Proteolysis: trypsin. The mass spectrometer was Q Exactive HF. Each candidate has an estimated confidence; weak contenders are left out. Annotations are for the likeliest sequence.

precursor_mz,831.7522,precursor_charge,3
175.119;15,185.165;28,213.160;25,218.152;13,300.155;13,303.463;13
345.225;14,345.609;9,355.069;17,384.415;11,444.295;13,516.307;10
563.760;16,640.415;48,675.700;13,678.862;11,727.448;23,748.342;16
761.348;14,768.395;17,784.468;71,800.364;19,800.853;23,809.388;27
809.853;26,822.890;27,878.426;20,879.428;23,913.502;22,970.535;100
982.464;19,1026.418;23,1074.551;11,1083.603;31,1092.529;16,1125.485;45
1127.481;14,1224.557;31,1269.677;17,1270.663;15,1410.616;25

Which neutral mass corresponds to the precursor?
2492.235 Da; that is (m/z − 1.00728) times 3.

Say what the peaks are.
175.119 [y1] | 300.155 [internal GEL] | 345.225 [y3] | 444.295 [y4] | 640.415 [y6] | 727.448 [y7] | 784.468 [y8] | 913.502 [y9] | 970.535 [y10] | 1026.418 [b9] | 1083.603 [y11] | 1125.485 [b10] | 1224.557 [b11] | 1269.677 [y13] | 1410.616 [b13]

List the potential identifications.
- TRTFSDC[+57.0215]TGVVGELGEGSPVVAVR - 99%